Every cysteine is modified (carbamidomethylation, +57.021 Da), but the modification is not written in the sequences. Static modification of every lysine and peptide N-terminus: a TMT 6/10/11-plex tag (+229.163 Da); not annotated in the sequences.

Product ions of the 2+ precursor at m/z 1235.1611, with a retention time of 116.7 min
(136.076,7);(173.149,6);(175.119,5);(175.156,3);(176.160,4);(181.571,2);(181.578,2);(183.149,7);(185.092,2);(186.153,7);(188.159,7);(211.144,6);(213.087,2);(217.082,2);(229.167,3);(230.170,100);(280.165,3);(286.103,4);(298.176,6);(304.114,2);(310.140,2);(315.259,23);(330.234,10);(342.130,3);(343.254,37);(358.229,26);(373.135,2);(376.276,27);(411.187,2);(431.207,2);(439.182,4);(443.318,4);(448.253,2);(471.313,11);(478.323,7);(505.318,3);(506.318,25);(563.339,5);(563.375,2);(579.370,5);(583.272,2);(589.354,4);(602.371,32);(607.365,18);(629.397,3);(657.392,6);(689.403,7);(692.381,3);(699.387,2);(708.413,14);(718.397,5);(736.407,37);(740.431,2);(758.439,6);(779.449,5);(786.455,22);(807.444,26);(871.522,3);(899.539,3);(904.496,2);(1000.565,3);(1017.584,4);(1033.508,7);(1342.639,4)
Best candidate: LYTEAPLSSESYLPSPEK
Conf.: very strong, 99%
Mods: only the fixed ones
Mass error: -0.6 ppm
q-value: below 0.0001
Protein match: Inactive phospholipase C-like protein 1 (Plcl1, Q3USB7)
Position in protein: 516-533
Protein's organism: Mus musculus
Fragment matches: 136.076 = Imm-Y, 183.149 = internal PL-CO, 185.092 = internal PS, 211.144 = internal PL, 217.082 = internal SE, 230.170 = cleaved tag, 280.165 = internal PLS-H2O, 286.103 = internal SSE-H2O, 298.176 = internal PLS, 304.114 = internal SSE, 315.259 = a1, 343.254 = b1, 376.276 = y1, 411.187 = internal PSPE, 478.323 = a2, 505.318 = y2, 506.318 = b2, 579.370 = a3, 589.354 = b3-H2O, 602.371 = y3, 607.365 = b3, 689.403 = y4, 708.413 = a4, 718.397 = b4-H2O, 736.407 = b4, 779.449 = a5, 786.455 = y5, 807.444 = b5, 899.539 = y6, 904.496 = b6, 1017.584 = b7
Further peaks fit a co-eluting peptide: QIWTLEQPPDEAGSAAVCLR/2 at m/z 1235.63, with 175.119 = y1, 471.313 = b2, 657.392 = b3, 758.439 = b4, 871.522 = b5, 1000.565 = b6, 1033.508 = y10, 1342.639 = y13

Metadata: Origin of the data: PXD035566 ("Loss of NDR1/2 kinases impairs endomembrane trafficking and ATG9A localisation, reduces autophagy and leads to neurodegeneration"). Species sampled: Mus musculus. Conditions of this sample: strain: C57BL/6J background; material: hippocampus; time: postnatal day 20; extract: total proteome (phospho-enrichment flow-through), high-pH reversed-phase fraction; tmt mix: 5 control and 5 Ndr1/2 double knockout hippocampi; fraction: high-pH fraction 4. Enzyme: trypsin. Fragmentation was carried out by HCD, with Orbitrap Eclipse as the instrument.